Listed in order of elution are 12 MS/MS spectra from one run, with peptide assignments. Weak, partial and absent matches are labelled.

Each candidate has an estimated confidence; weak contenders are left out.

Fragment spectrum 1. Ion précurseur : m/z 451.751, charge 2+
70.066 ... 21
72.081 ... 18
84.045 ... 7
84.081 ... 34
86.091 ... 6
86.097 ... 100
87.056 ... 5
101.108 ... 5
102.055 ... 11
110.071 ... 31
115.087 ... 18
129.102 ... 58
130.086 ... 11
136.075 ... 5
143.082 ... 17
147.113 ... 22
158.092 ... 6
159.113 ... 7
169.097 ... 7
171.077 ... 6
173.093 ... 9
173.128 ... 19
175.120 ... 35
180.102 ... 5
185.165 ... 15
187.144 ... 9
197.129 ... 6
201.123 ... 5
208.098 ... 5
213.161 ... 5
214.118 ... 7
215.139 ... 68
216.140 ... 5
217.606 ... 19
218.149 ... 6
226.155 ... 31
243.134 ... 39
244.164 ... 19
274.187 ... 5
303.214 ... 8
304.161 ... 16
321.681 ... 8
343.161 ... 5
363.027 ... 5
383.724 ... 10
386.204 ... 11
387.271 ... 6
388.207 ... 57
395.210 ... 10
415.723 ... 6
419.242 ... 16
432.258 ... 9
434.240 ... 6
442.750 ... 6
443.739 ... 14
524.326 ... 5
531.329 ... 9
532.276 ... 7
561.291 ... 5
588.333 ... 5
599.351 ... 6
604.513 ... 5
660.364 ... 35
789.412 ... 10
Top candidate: LEEVERK
Assignment confidence: good
Other candidates: nothing close
PTMs: none | Calculated monoisotopic mass: 901.4869 Da | Neutral mass: 901.487 Da | Order not shown by the fragments: none
Fragment matches:
72.08 Imm-V
84.05 Imm-E-H2O
84.08 Imm-K-NH3
86.10 Imm-L/I
101.11 Imm-K
102.06 Imm-E
129.10 y1-H2O+
130.09 y1-NH3+
147.11 y1+
215.14 a2+
243.13 b2+
303.21 y2+
321.68 y5-H2O++
386.20 y6-H2O++
395.21 y6++
432.26 y3+
442.75 precursor-H2O++
531.33 y4+
660.36 y5+
789.41 y6+

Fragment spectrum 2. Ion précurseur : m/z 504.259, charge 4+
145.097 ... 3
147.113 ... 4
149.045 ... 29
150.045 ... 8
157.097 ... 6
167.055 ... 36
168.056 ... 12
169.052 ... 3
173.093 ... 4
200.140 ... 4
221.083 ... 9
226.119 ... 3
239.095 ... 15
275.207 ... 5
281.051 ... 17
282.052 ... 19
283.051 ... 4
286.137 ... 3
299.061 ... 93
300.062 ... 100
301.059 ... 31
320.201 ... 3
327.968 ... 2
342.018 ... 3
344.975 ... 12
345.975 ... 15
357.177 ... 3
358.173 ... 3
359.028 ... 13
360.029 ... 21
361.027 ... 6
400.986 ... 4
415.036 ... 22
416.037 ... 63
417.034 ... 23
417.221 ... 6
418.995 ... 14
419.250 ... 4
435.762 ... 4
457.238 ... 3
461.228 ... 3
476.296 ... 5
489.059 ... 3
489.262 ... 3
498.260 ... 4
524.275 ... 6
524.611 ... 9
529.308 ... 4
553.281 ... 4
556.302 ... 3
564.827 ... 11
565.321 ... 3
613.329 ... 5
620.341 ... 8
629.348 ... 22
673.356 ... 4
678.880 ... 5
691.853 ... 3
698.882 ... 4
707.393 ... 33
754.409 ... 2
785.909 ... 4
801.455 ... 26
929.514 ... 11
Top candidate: (+42.01)-AATASPGAGRM(+15.99)DGKPRTSPK
Assignment confidence: good
Other candidates: nothing close
PTMs: acetylation on the N-terminus and oxidation on M11 | Calculated monoisotopic mass: 2013.0062 Da | Neutral mass: 2013.007 Da | Order not shown by the fragments: A1-T3, P6-A8, G9-D12, G13-P19
Fragment matches:
147.11 y1+
157.10 a2+
286.14 b3+
357.18 b4+
435.76 y8++
524.28 y15+++
524.61 y15+++ isotope
553.28 y16+++
673.36 y12++
785.91 y15++

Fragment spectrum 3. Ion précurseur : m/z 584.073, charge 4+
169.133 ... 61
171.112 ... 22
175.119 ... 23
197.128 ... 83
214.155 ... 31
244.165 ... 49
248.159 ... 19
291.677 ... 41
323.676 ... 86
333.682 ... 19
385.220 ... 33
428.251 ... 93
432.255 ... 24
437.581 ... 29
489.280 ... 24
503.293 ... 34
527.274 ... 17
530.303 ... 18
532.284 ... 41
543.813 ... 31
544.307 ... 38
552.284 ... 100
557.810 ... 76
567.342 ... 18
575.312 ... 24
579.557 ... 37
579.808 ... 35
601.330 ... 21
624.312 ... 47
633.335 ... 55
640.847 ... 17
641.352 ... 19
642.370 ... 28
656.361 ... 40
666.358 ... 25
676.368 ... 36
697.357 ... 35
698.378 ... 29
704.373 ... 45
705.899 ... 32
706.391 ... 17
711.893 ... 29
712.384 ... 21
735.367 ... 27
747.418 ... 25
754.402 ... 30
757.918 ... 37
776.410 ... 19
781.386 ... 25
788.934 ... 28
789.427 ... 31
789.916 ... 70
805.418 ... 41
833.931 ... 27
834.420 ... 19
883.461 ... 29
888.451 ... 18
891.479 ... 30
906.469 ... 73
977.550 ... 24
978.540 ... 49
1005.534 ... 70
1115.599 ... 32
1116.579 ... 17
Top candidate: QITNTRPLAHPVVTTATFHTK
Assignment confidence: good
Other candidates: nothing close
PTMs: none | Calculated monoisotopic mass: 2332.2652 Da | Neutral mass: 2332.263 Da | Order not shown by the fragments: Q1-H10, P11-V12, T20-K21
Fragment matches:
214.16 a2+
248.16 y2+
385.22 y3+
489.28 b9-H2O++
532.28 y4+
557.81 b10-H2O++
579.81 precursor-NH3++++
601.33 y11++
633.34 y5+
656.36 b12-NH3++
697.36 b6-NH3+
704.37 y6+
705.90 b13-NH3++
805.42 y7+
888.45 y8-H2O+
906.47 y8+
977.55 b9-H2O+
978.54 b9-NH3+
1005.53 y9+
1115.60 b10-NH3+

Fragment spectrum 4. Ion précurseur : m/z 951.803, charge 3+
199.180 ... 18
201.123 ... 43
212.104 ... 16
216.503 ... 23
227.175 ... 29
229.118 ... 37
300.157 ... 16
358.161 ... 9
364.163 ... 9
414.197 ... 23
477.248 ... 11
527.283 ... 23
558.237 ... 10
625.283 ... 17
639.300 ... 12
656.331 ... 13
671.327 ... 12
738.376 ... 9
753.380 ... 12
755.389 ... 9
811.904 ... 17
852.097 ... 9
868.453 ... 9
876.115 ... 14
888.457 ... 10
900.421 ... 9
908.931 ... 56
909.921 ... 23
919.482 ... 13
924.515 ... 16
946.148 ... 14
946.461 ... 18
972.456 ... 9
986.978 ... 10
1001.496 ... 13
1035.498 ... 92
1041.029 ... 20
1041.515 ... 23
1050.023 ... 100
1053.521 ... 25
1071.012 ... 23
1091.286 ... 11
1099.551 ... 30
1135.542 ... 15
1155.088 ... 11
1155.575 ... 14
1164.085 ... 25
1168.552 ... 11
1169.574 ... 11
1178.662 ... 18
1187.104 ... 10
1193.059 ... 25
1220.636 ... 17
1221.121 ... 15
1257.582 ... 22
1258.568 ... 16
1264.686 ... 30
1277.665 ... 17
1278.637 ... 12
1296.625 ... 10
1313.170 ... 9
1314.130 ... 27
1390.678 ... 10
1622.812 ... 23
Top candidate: ILLEDEAPGVPGETEPEPGYRGDREK
Assignment confidence: good
Other candidates: nothing close
PTMs: none | Calculated monoisotopic mass: 2852.3828 Da | Neutral mass: 2852.387 Da | Order not shown by the fragments: G9-V10, P11-K26
Fragment matches:
199.18 a2+
227.18 b2+
358.16 int LED
900.42 y16-NH3++
908.93 y16++
986.98 y18++
1035.50 y19++
1071.01 y20++
1135.54 y21++
1193.06 y22++
1257.58 y23++
1314.13 y24++

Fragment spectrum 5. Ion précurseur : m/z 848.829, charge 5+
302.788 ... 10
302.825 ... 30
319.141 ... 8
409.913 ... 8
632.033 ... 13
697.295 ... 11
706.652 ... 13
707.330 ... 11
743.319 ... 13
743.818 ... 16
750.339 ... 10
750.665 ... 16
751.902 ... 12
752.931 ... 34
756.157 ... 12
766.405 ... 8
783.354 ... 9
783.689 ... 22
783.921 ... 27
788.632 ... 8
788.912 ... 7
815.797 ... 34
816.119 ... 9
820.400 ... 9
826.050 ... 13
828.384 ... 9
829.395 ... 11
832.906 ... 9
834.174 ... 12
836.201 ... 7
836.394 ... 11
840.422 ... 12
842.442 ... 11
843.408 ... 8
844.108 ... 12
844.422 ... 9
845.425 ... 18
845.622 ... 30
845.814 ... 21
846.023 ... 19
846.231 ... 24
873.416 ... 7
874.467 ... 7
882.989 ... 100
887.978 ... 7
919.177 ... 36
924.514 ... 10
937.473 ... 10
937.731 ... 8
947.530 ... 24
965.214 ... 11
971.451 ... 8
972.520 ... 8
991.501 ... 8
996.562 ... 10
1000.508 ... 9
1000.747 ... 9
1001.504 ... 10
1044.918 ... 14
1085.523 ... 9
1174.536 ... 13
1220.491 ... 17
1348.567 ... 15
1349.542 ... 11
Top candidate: NQDHGLYYNDQHPGVLHEMVKPYPAPQPARTEVAVLR
Assignment confidence: tentative
Other candidates: nothing close
Neutral mass: 4239.109 Da
Fragment matches:
706.65 b18+++
743.32 b12++
743.82 b12++ isotope
750.34 b19+++
752.93 y14++
783.35 b20+++
783.69 b20+++ isotope
826.05 b21+++
845.43 precursor-NH3^5
845.62 precursor-NH3^5 isotope
874.47 y16-NH3++
882.99 y16++
919.18 y25+++
996.56 y18++
1174.54 b20++
1220.49 b10+
1348.57 b11+

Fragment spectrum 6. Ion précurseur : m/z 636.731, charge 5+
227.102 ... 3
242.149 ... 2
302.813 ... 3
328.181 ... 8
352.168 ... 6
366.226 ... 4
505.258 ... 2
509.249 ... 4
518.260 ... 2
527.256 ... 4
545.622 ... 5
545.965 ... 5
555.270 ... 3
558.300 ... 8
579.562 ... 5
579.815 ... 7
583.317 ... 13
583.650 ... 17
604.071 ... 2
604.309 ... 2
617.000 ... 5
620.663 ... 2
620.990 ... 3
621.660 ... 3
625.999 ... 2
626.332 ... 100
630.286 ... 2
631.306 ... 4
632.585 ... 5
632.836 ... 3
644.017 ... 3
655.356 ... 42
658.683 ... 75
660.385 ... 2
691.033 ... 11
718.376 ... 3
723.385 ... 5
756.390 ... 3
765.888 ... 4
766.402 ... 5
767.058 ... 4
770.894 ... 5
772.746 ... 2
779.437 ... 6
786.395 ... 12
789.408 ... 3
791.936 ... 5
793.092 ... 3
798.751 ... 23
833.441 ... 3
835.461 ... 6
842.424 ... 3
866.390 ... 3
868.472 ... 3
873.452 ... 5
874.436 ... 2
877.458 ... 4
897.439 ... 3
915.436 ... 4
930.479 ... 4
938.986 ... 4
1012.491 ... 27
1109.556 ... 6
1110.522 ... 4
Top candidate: VLMGRVPDRGGRPNEIEPPPPEMPPWQK
Assignment confidence: good
Other candidates: nothing close
PTMs: none | Calculated monoisotopic mass: 3178.6168 Da | Neutral mass: 3178.619 Da | Order not shown by the fragments: V1-D8, R9-E15, P25-K28
Fragment matches:
227.10 int EP
328.18 y5++
509.25 int PPWQ
518.26 int PPPPE
545.62 b15+++
555.27 y9++
558.30 y4+
583.32 b16+++
583.65 b16+++ isotope
626.33 b17+++
655.36 y5+
658.68 b18+++
691.03 b19+++
723.39 b20+++
786.40 y6+
798.75 b22+++
842.42 b23+++
868.47 b8+
915.44 y7+
930.48 b17-NH3++
938.99 b17++
1012.49 y8+
1109.56 y9+

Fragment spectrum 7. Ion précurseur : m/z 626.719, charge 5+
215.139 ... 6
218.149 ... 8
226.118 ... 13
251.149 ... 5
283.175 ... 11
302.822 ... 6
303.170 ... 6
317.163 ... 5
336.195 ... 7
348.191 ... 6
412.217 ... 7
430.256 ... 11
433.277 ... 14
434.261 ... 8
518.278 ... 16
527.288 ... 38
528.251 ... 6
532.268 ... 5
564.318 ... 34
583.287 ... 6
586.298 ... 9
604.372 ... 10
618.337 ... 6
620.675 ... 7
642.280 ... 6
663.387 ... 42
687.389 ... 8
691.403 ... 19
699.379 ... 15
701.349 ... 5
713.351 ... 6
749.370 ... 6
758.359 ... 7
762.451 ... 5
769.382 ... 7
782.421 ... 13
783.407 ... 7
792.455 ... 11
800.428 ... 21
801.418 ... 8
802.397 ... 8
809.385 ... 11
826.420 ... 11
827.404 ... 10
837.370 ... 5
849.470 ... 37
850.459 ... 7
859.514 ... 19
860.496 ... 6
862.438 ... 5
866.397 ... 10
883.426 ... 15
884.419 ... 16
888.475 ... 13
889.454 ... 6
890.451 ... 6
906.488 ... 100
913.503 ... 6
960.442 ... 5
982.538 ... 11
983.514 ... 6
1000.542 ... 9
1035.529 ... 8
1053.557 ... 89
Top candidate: no reliable match
Neutral mass: 3128.559 Da

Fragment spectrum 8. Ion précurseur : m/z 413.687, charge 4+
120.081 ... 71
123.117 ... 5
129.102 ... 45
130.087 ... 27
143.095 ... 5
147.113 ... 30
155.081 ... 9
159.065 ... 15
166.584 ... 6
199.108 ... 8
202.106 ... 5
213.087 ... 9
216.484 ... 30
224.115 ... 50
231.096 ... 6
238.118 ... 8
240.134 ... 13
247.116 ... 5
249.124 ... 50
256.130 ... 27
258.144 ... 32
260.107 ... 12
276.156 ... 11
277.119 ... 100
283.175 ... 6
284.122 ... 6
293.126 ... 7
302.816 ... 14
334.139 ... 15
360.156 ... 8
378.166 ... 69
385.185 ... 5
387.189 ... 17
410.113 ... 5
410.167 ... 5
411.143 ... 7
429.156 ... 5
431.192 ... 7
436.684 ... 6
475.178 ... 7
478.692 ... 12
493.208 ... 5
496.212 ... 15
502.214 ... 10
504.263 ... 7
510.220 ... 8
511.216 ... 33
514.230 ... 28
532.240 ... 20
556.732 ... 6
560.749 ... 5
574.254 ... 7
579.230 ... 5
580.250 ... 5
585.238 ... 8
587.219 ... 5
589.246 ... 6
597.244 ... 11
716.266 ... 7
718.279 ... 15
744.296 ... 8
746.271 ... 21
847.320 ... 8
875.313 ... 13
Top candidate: (-17.03)-QKEQQEYMEAQEK
Assignment confidence: firm
Other candidates: nothing close
PTMs: cyclisation to pyroglutamate on the N-terminus | Calculated monoisotopic mass: 1650.7196 Da | Neutral mass: 1650.719 Da | Order not shown by the fragments: Q1-K2, E3-Q4, Q5-E9, A10-Q11
Fragment matches:
129.10 y1-H2O+
130.09 y1-NH3+
147.11 y1+
240.13 b2+
249.12 b4++
258.14 y2-H2O+
276.16 y2+
387.19 y3-NH3+
589.25 b9++

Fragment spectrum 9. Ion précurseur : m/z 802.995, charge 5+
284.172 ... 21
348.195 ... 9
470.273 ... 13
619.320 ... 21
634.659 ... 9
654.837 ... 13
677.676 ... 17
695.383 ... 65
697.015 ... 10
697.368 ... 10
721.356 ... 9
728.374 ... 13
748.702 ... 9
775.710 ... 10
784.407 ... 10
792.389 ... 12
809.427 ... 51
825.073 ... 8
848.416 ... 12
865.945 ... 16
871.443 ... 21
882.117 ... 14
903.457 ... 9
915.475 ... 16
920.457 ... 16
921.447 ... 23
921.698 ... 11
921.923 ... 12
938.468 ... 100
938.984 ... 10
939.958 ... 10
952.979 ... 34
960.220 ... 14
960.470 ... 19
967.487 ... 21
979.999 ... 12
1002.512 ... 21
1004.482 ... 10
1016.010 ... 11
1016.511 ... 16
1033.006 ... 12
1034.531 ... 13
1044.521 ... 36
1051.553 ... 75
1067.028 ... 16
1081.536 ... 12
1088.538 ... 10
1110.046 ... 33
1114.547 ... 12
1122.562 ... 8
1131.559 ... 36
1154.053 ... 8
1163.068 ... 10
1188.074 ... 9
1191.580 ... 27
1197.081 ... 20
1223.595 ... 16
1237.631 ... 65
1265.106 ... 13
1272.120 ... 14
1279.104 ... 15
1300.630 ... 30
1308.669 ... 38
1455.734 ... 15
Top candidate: SSGPPTTIPRSRSGVSSSYVEEMYFAWLENPQSVHK
Assignment confidence: good
Other candidates: nothing close
PTMs: none | Calculated monoisotopic mass: 4009.9269 Da | Neutral mass: 4009.939 Da | Order not shown by the fragments: S1-S16, P31-Q32, S33-V34, H35-K36
Fragment matches:
284.17 y2+
348.20 y6++
470.27 y4+
619.32 y10++
654.84 y11++
695.38 y6+
728.37 y12++
784.41 b16++
809.43 y7+
871.44 b18++
920.46 y8-H2O+
921.45 y8-NH3+
938.47 y8+
952.98 b19++
1002.51 b20++
1034.53 y9-NH3+
1051.55 y9+
1067.03 b21++
1131.56 b22++
1188.07 b23-H2O++
1197.08 b23++
1237.63 y10+
1308.67 y11+
1455.73 y12+

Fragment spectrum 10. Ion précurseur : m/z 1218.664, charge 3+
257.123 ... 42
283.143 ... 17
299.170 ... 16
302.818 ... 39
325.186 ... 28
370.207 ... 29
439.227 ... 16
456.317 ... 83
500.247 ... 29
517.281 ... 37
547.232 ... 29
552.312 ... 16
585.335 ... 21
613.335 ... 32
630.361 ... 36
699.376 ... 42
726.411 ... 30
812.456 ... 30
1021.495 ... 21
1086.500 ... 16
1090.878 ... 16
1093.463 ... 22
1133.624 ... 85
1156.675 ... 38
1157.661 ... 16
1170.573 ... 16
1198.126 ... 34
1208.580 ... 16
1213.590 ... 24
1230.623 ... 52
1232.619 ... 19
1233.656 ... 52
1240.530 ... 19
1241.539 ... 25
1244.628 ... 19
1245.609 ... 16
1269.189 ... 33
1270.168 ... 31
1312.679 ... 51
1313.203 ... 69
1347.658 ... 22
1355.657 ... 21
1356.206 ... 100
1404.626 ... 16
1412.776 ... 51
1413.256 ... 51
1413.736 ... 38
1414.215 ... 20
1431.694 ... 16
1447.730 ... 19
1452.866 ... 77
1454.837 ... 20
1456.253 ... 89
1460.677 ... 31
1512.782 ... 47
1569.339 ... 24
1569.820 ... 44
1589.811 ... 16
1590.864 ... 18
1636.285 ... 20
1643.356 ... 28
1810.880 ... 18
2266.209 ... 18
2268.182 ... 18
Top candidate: ANALFLLSLSSAAEPSILCYHPAKPFQSQLPIVK
Assignment confidence: good
Other candidates: nothing close
PTMs: none | Calculated monoisotopic mass: 3652.9691 Da | Neutral mass: 3652.970 Da | Order not shown by the fragments: A1-A3, P15-H21, P22-K24, P25-L30, P31-K34
Fragment matches:
257.12 b3+
299.17 int NAL
370.21 b4+
456.32 y4+
500.25 b5-NH3+
517.28 b5+
613.34 b6-NH3+
630.36 b6+
726.41 b7-NH3+
812.46 b8-H2O+
1133.62 y20++
1156.68 y10+
1198.13 y21++
1233.66 y22++
1269.19 y23++
1312.68 y24++
1356.21 y25++
1412.78 y26++
1452.87 y13+
1456.25 y27++
1569.34 y29++
2266.21 y20+

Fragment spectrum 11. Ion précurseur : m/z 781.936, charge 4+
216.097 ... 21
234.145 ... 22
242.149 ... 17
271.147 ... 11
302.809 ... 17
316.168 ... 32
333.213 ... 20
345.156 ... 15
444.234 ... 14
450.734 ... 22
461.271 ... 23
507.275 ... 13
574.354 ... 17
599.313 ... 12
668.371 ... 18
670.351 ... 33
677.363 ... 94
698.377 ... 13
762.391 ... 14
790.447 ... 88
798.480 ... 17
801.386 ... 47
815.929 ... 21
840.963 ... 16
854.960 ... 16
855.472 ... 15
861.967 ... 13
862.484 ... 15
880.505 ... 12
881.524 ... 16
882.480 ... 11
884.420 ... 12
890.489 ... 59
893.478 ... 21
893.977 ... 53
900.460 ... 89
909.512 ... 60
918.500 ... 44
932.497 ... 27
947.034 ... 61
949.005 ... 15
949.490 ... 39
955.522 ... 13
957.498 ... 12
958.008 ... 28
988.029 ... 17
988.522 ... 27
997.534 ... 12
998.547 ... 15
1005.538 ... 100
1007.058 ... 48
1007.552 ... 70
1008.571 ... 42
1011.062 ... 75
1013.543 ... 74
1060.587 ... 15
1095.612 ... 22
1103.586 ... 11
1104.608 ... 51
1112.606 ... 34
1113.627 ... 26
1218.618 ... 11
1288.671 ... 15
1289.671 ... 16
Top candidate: KDNIQAMVIVPTRELALQVSQICIQVSK
Assignment confidence: firm
Other candidates: nothing close
PTMs: none | Calculated monoisotopic mass: 3123.7148 Da | Neutral mass: 3123.715 Da | Order not shown by the fragments: K1-Q5, P11-A16, S27-K28
Fragment matches:
216.10 int SQ
234.15 y2+
242.15 int IQ
333.21 y3+
345.16 int QIC
450.73 b8++
461.27 y4+
507.28 b9++
574.35 y5+
599.31 b5+
668.37 int PTRELA
670.35 b6+
677.36 y6+
790.45 y7+
801.39 b7+
890.49 b16++
900.46 b8+
918.50 y8+
947.03 b17++
988.52 y9-NH3+
998.55 y18-NH3++
1005.54 y9+
1007.06 y18++
1007.55 y18++ isotope
1011.06 b18++
1013.54 b9+
1060.59 b19++
1104.61 y10+
1112.61 b10+

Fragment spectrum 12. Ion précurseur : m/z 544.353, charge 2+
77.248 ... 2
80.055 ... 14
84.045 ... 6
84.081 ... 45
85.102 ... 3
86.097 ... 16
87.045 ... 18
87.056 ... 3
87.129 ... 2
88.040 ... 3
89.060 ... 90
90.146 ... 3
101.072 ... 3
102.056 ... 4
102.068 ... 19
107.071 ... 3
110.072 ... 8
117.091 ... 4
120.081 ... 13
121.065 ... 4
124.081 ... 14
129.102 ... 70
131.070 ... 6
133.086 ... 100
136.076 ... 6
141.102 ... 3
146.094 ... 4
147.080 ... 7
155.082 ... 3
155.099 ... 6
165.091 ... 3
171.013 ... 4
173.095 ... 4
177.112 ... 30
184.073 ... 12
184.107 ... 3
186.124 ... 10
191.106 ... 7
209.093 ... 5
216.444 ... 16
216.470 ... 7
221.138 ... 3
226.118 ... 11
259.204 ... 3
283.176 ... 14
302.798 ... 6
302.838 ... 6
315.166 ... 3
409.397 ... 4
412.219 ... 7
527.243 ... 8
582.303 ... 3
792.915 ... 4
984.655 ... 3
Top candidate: no reliable match
Neutral mass: 1086.691 Da

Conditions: Sample organism: Mus musculus. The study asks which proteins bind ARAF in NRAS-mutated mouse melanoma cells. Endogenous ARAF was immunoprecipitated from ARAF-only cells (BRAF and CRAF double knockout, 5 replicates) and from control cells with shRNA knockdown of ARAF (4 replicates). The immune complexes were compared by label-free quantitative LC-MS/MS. NP40 lysis; anti-ARAF immunoprecipitation with protein-A magnetic beads; on-bead trypsin/LysC digestion; C18 StageTip desalting; nanoLC on a 50 cm C18 column; Q Exactive HF-X, data-dependent top-20 HCD, label-free. Recorded for this sample: strain: NRAS-mutated mouse melanoma cells; material: cultured melanoma cells; medium: HAM F-12 with 10% fetal bovine serum; extract: anti-ARAF immunoprecipitation, on-bead tryptic digest. Digested with trypsin. The instrument was Q Exactive HF-X, and the fragmentation method was HCD.